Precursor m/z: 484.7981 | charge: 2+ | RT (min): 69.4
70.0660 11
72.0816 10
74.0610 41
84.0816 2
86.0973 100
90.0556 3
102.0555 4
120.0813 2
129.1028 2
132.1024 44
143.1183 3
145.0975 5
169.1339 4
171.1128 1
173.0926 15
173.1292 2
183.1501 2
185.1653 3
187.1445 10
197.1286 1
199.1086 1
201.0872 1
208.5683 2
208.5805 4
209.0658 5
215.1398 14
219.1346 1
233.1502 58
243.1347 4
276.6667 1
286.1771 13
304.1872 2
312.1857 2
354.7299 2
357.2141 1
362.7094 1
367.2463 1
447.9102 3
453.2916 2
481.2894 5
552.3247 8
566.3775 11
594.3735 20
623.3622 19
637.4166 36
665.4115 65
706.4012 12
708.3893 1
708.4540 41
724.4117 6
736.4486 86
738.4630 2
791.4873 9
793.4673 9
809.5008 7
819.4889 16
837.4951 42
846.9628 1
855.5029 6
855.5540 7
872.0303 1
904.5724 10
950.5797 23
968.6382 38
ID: LPRNLAATL (confidence 99%)
PTMs: none | Molecular formula: C43H77N13O12 | Theoretical neutral mass: 967.5815 Da | Bonds covered: 7 of 8 | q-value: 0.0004 | Source protein: Pleckstrin homology-like domain family B member 1 (PHLDB1, Q86UU1) | Protein's organism: Homo sapiens | Measured neutral mass: 967.582 Da | Residues the ladder does not order: P2-R3
Peak identities: 86.0973 is L/I immonium | 736.4486 is b7 | 665.4115 is b6 | 233.1502 is y2 | 132.1024 is y1 | 837.4951 is b8 | 74.0610 is T immonium | 708.4540 is a7 | 637.4166 is a6 | 594.3735 is b5 | 623.3622 is int PRNLAA | 819.4889 is b8-H2O | 173.0926 is int AT | 215.1398 is y2-H2O | 286.1771 is y3-H2O | 566.3775 is a5 | 70.0660 is P immonium | 552.3247 is int PRNLA | 809.5008 is a8 | 855.5029 is y8 | 481.2894 is b4 | 145.0975 is int AT-CO | 453.2916 is a4 | 304.1872 is y3 | 183.1501 is a2 | 357.2141 is y4-H2O | 367.2463 is b3

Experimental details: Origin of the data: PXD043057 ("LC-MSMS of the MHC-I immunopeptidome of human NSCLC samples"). Species: Homo sapiens. Experimental condition: material: lung tumor tissue; clinical group: non-small cell lung carcinoma; extract: MHC class I immunoprecipitation (W6/32), eluted peptides. No enzymatic digestion preceded the measurement of these peptides. Spectra were acquired on orbitrap.